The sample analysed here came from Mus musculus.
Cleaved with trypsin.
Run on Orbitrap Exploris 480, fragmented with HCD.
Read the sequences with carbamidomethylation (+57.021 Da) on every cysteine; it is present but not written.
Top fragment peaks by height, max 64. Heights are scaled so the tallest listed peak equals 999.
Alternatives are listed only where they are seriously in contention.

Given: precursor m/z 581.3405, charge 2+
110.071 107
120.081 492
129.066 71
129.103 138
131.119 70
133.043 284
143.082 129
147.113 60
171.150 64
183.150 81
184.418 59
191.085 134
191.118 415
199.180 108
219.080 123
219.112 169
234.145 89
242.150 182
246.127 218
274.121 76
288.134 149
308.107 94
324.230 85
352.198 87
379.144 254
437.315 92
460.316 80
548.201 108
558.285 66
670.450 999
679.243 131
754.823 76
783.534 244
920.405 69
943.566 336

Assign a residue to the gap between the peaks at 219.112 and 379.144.
The observed gap, 160.032, agrees with the residue mass of cysteine (C) with carbamidomethylation, 160.031.

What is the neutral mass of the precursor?
By the relation M = (m/z − 1.00728) × 2, M is 1160.666 Da.

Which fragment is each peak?
mz,ion
120.081,F immonium
129.103,y(1)-H2O
133.043,C(cam) immonium
147.113,y(1)
191.118,a(2)
219.112,b(2)
234.145,y(2)
246.127,internal CI-CO
274.121,internal CI
308.107,internal FC
324.230,internal IPL
379.144,b(3)
437.315,internal IPLL
460.316,y(4)
670.450,y(6)
783.534,y(7)
943.566,y(8)

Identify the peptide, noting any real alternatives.
AFCIPLLLSK - confident, 99%